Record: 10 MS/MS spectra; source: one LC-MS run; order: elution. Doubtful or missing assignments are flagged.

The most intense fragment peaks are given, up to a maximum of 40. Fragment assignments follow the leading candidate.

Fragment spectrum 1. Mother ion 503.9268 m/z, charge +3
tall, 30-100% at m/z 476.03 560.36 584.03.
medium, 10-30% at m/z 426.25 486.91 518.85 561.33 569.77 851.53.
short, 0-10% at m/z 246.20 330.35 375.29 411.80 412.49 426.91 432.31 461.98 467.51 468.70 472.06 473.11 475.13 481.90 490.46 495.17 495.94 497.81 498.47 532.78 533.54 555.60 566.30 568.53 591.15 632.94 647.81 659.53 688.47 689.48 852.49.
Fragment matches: 246.20 y2 +AR | 375.29 y3 +E | 330.35 y7²⁺ | 411.80 y8²⁺ +Y | 688.47 b4 | 851.53 b5 +Y | 426.25 b5²⁺ | 568.53 b9²⁺ | 632.94 b10²⁺ +E | 476.03 b6²⁺ or y9²⁺ | 560.36 y6 or b3 | 689.48 b4 M+1 | 852.49 b5 M+1
Interpretation: [TMT6plex]-WSGQYVGGAEAR (favoured, 75%)

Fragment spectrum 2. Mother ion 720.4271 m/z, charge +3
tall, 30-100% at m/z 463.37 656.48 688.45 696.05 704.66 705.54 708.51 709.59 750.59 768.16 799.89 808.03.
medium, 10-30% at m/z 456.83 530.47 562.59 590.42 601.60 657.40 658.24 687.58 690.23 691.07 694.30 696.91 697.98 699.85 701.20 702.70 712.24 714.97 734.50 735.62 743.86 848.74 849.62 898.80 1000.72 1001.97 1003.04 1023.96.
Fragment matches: 463.37 y2 +SK[TMT6plex] | 562.59 y3 +V | 848.74 y6 +GTQ | 456.83 b4²⁺ | 656.48 b8²⁺ | 799.89 b11²⁺ +GTQ | 849.62 y6 M+1
Interpretation: [TMT6plex]-K[TMT6plex]VPEIGNN[Deamidated]GTQVSK[TMT6plex] (uncertain, 40%)

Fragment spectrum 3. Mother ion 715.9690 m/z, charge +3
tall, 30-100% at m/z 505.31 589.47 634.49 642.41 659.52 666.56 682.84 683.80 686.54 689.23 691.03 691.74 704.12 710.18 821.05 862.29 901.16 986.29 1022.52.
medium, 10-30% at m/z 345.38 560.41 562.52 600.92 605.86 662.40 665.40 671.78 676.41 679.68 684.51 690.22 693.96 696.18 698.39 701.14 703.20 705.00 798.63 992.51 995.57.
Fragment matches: 505.31 y4 | 642.41 y5 +H | 1022.52 y8 +C[Carbamidomethyl]GY | 634.49 y10²⁺ +NM | 901.16 y14²⁺ | 345.38 b1 +[TMT6plex]-D | 589.47 b3 +PF | 992.51 b6 +EC[Carbamidomethyl]N | 562.52 b7²⁺ +M | 821.05 b11²⁺ | 986.29 b14²⁺ +SQD
Interpretation: [TMT6plex]-DPFEC[Carbamidomethyl]NMC[Carbamidomethyl]GYHSQDR picked at isotope +1 (secure, 99%)
Bonds covered: 8 of 14
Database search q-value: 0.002
Order taken from the database: P2-F3, E4-C5, C8-Y10, S12-D14

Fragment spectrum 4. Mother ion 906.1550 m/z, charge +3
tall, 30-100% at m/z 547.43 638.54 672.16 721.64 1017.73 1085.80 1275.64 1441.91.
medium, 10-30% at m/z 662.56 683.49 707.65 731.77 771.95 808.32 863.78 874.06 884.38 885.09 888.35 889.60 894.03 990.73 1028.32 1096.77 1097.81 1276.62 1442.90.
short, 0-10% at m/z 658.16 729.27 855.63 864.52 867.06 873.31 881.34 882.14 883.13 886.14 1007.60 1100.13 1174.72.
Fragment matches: 547.43 y3 +GNK[TMT6plex] | 662.56 y4 +N[Deamidated] | 1007.60 y8 | 1275.64 y12 | 638.54 y12²⁺ | 771.95 y15²⁺ +PAV | 1017.73 y20²⁺ | 683.49 b4 | 990.73 b7 +PPL | 1174.72 b9 +PS | 672.16 b11²⁺ +PA | 1441.91 b12 +V | 721.64 b12²⁺ | 1028.32 b20²⁺ | 1085.80 b21²⁺ +N[Deamidated] | 1276.62 y12 M+1 | 1442.90 b12 M+1
Interpretation: [TMT6plex]-RPAEPPLPSPAVPGGGSGSNN[Deamidated]GNK[TMT6plex] (probable, 90%)
Mass error: +3.2 ppm
Bonds covered: 8 of 23
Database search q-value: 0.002
Order taken from the database: R1-E4, P5-L7, P8-S9, P10-A11, P13-G16, S17-N20, G22-K24

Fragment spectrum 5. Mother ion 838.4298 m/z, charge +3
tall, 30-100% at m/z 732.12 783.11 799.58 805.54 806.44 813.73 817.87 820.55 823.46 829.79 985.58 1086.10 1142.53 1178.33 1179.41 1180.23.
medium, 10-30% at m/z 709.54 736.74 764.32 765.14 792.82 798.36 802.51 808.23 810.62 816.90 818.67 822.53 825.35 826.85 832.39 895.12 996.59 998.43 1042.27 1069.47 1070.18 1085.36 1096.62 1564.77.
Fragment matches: 985.58 y6 | 1564.77 y12 | 783.11 y12²⁺ | 998.43 y16²⁺ | 1042.27 y17²⁺ +S | 1085.36 y18²⁺ +S | 1142.53 b9 | 1069.47 b18²⁺ | 1096.62 y7-H2O | 764.32 b13²⁺ or a6 | 832.39 parent-H2O³⁺
Interpretation: [TMT6plex]-LSSGMSRPPANAETFSC[Carbamidomethyl]NK[TMT6plex] picked at isotope +1 (uncertain, 50%)

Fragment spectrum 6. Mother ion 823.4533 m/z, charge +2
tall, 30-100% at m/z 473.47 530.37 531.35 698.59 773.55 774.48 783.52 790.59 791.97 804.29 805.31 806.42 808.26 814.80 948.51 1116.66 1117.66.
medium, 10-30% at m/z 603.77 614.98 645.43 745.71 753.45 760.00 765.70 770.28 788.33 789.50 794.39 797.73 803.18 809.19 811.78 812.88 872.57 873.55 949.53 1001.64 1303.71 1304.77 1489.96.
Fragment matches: 530.37 y4 | 645.43 y5 +N[Deamidated] | 774.48 y6 +E | 873.55 y7 +V | 1303.71 y11 | 773.55 b5 | 872.57 b6 +V | 1001.64 b7 +E | 1116.66 b8 +N[Deamidated] | 814.80 parent-H2O²⁺ | 1117.66 b8 M+1
Interpretation: [TMT6plex]-ITSLEVEN[Deamidated]QNLR (secure, 99%)
Mass error: +2.1 ppm
Bonds covered: 5 of 11
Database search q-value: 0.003
Order taken from the database: T2-E5, Q9-R12

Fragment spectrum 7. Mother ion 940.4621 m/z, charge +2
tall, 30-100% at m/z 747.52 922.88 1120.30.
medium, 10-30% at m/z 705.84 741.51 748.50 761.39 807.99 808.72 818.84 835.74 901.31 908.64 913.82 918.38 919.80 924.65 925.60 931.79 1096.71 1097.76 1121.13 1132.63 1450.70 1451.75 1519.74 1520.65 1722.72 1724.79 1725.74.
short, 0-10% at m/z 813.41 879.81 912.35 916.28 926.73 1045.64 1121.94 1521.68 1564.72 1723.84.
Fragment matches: 901.31 y9 | 1045.64 y11 +SG | 1132.63 y12 +S | 1450.70 y16 | 835.74 b7 | 922.88 b8 +S | 931.79 parent-H2O²⁺ | 1451.75 y16 M+1
Interpretation: [TMT6plex]-SLGGGFSSGGFSGGSFSR (probable, 85%)
Mass error: +1.8 ppm
Bonds covered: 5 of 17
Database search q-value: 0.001
Cleavage: one end was not made by the enzyme
Order taken from the database: S1-L2, G3-F6, G10-R18

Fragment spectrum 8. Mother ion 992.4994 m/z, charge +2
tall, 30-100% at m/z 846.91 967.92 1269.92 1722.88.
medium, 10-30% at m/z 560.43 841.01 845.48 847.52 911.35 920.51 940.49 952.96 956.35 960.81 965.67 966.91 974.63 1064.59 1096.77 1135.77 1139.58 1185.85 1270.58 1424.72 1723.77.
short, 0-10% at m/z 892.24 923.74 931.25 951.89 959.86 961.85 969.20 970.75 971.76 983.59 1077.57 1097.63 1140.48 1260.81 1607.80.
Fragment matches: 1064.59 y9 | 1424.72 y13 | 560.43 b3 +[TMT6plex]-NTD | 920.51 b7 | 1607.80 b13 | 1722.88 b14 +N[Deamidated] | 983.59 parent-H2O²⁺ | 1723.77 b14 M+1
Interpretation: [TMT6plex]-NTDGSTDYGILQIN[Deamidated]SR (uncertain, 55%)

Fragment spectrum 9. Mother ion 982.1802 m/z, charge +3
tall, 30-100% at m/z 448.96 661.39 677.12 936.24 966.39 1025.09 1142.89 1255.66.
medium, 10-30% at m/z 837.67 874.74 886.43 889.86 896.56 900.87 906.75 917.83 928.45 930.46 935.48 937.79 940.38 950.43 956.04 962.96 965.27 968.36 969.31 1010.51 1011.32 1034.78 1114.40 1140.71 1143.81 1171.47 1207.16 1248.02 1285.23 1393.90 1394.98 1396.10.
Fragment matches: 896.56 y3 +YK[TMT6plex]K[TMT6plex] | 448.96 y3²⁺ | 1140.71 y5 +ED | 677.12 y7²⁺ +LV | 1034.78 y13²⁺ | 1142.89 y15²⁺ +SE | 661.39 b4 | 1025.09 b16²⁺ | 1285.23 b18²⁺ +YK[TMT6plex]
Interpretation: [TMT6plex]-TSQN[Deamidated]SELNNMQDLVEDYK[TMT6plex]K[TMT6plex] (uncertain, 55%) / [TMT6plex]-TSQ[Deamidated]NSELNNMQDLVEDYK[TMT6plex]K[TMT6plex] (outside chance, 5%)
Too few site-determining ions to place the modification firmly.

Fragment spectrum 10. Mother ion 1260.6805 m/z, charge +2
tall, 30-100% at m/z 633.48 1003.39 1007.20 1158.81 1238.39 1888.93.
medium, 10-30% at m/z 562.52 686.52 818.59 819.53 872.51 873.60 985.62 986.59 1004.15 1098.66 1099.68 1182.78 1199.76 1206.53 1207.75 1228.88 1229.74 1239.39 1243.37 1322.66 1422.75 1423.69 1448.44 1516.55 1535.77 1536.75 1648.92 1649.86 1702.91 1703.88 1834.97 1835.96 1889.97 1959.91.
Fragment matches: 562.52 y2 +WK[TMT6plex] | 633.48 y3 +A | 818.59 y5 +AN | 1206.53 y9 | 1422.75 y11 +TS[Formyl] | 1535.77 y12 +L | 1648.92 y13 +L | 1834.97 y14 +W | 686.52 b4 | 872.51 b5 +W | 985.62 b6 +L | 1098.66 b7 +L | 1199.76 b8 +T | 1702.91 b13 | 1182.78 b8-NH3 | 1703.88 b13 M+1 | 1835.96 y14 M+1
Interpretation: [TMT6plex]-INTQWLLTS[Formyl]GTTEANAWK[TMT6plex] (favoured, 75%) / [TMT6plex]-INTQWLLTSGTT[Formyl]EANAWK[TMT6plex] (outside chance, 5%) / [TMT6plex]-INTQWLLTSGT[Formyl]TEANAWK[TMT6plex] (outside chance, 5%)
Too few site-determining ions to place the modification firmly.

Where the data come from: Sample organism: Mus musculus. The study asks whether T cell inhibitory receptors (CTLA-4, LAG3, TIM3) reside in distinct intracellular vesicle populations. APEX2 proximity labelling of the vesicular lumen was performed in primary mouse CD8+ cytotoxic T cells expressing APEX2/GFP-tagged receptors, with biotinylated proteins enriched and quantified by TMT 6-plex against negative controls. Sample conditions: strain: CL4 TCR transgenic BALB/c; material: CD8+ cytotoxic T cells; medium: IL-2 medium; extract: streptavidin pull-down of APEX2 biotinylated proteins. Digestion protease: trypsin. Fragment spectra were generated by CID and measured on Orbitrap Fusion. Fragment tolerance: 0.5 m/z.